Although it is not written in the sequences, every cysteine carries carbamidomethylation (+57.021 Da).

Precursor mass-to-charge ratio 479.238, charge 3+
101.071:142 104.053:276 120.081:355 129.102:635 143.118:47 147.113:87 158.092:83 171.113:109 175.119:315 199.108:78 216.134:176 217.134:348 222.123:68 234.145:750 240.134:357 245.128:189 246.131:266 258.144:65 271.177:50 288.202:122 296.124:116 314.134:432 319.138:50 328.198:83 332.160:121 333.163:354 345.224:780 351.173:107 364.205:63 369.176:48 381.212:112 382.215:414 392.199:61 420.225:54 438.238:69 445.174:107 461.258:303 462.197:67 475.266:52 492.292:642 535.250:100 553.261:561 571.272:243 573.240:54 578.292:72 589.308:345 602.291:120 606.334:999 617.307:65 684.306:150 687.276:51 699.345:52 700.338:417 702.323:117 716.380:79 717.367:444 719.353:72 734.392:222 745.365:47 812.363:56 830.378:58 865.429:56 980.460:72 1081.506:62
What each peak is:
606.334  y5
345.224  y3
492.292  y4
553.261  b5-H2O
717.367  y6-NH3
314.134  int PTD
240.134  b2-H2O
120.081  imm(F)
589.308  y5-NH3
175.119  y1
104.053  imm(M)
571.272  b5
734.392  y6
684.306  b6-H2O
101.071  imm(Q)
288.202  y2
296.124  int PTD-H2O
171.113  int GL
445.174  int PTDM
328.198  y3-NH3
158.092  y1-NH3
199.108  int PT
980.460  y8
438.238  b4-H2O
258.144  b2
1081.506  y9
865.429  y7
812.363  b7-H2O
475.266  y4-NH3
687.276  int PTDMQN
271.177  y2-NH3
319.138  int NFG
143.118  int GL-CO
Likeliest peptide: EKPTDMQNFGLR
Est. probability: 99%
Chemical formula: C61H98N18O20S
Calculated monoisotopic mass: 1434.6925 Da
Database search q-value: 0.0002
Measured neutral mass: 1434.692 Da
Order taken from the database: E1-K2

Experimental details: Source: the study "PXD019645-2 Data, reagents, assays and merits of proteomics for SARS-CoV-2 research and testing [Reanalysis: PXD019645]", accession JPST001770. The protein sample was treated with trypsin for digestion. Note that the instrument was Orbitrap Fusion Lumos.